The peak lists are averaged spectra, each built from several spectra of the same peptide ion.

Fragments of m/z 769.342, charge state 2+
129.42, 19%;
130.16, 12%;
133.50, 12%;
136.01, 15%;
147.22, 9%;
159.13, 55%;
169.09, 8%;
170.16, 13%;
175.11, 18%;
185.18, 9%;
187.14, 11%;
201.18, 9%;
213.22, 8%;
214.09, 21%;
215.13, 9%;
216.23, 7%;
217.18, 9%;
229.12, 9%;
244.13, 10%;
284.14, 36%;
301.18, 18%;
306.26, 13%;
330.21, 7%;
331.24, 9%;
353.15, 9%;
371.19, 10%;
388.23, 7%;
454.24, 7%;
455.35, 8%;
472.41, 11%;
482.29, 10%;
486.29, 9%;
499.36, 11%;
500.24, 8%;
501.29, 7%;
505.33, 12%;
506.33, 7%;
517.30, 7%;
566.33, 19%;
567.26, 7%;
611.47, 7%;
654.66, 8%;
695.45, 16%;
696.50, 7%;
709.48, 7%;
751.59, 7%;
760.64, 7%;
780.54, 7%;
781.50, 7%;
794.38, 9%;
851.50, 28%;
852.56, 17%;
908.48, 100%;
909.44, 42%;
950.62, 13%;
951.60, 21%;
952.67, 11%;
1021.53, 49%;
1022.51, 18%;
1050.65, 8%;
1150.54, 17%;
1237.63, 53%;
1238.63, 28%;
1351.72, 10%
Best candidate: WNSELGGVEMEMR
Match confidence: almost certain, 99%
Chemical formula: C64H100N18O22S2; Theoretical neutral mass: 1536.6701 Da; Share of listed intensity explained: 55%; Bonds covered: 11 of 12; Residues whose order the peaks leave open: M10-E11
Explained peaks:
175.11,y1 +R
306.26,y2 +M
566.33,y4 +ME
695.45,y5 +E
794.38,y6 +V
851.50,y7 +G
908.48,y8 +G
1021.53,y9 +L
1150.54,y10 +E
1237.63,y11 +S
1351.72,y12 +N
301.18,b2 +WN
388.23,b3 +S
517.30,b4 +E
284.14,b2-NH3
371.19,b3-NH3
499.36,b4-H2O
760.64,prec-H2O++
567.26,y4 iso1
696.50,y5 iso1
852.56,y7 iso1
909.44,y8 iso1
1022.51,y9 iso1
1238.63,y11 iso1

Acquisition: Sample species: Zea mays. Frag. method: HCD. Low-resolution MS/MS; allow 0.5 m/z on fragment masses.